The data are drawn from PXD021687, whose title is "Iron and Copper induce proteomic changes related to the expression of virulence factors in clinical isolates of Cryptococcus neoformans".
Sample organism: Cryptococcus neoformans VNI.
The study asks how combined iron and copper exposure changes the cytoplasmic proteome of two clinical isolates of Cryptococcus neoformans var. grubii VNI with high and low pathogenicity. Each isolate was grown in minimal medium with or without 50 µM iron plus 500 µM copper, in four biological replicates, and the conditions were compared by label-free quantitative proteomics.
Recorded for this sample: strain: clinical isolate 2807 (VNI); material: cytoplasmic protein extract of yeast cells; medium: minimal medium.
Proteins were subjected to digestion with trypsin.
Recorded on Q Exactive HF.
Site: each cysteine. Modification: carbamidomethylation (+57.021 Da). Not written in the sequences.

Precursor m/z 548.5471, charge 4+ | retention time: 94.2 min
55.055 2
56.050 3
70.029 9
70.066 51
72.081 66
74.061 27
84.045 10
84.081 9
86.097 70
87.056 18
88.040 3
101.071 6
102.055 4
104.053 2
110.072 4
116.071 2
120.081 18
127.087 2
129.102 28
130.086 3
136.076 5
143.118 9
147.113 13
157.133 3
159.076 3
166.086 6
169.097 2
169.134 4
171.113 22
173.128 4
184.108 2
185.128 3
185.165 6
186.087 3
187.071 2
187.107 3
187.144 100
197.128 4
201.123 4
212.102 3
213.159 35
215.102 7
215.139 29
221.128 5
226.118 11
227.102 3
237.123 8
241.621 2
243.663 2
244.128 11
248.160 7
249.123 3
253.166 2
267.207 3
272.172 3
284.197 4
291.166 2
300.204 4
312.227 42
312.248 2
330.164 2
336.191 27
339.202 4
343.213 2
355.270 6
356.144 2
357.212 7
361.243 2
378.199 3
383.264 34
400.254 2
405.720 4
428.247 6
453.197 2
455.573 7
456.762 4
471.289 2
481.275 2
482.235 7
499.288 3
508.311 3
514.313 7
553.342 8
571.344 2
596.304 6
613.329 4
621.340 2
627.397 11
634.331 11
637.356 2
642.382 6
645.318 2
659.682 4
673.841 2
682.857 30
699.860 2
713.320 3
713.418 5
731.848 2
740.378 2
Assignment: TLDKLAANPPEEFKEFLTK
Confidence: very strong
Alternatives: nothing close
Modified residues: none
Formula: C101H159N23O31
Monoisotopic mass: 2190.1572 Da
Bond coverage: 13 of 18
Protein match: GST N-terminal domain-containing protein (CNAG_00139, J9VG04)
Position in protein: 141-159
Precursor neutral mass: 2190.159 Da
Assignments: [(70.066, "imm(P)"), (74.061, "y1^2"), (84.045, "imm(E-H2O)"), (84.081, "imm(K-NH3)"), (86.097, "imm(L/I)"), (87.056, "imm(N)"), (88.040, "imm(D)"), (102.055, "imm(E)"), (116.071, "y2-NH3^2"), (120.081, "imm(F)"), (129.102, "y1-H2O"), (130.086, "y1-NH3"), (147.113, "y1"), (157.133, "internal LA-CO"), (184.108, "internal NP-CO"), (185.128, "internal LA"), (186.087, "internal AN"), (187.144, "a2"), (197.128, "b2-H2O"), (212.102, "internal NP"), (215.139, "b2"), (227.102, "internal PE"), (244.128, "internal DK"), (248.160, "y2"), (330.164, "b3"), (356.144, "internal PEE"), (357.212, "b7^2"), (361.243, "y3"), (405.720, "b8-NH3^2"), (428.247, "internal DKLA"), (453.197, "internal PPEE"), (455.573, "y11^3"), (456.762, "y7^2"), (508.311, "y4"), (571.344, "b5"), (621.340, "y16^3"), (634.331, "y10^2"), (637.356, "y5"), (642.382, "b6"), (659.682, "y17^3"), (682.857, "y11^2"), (713.418, "b7")]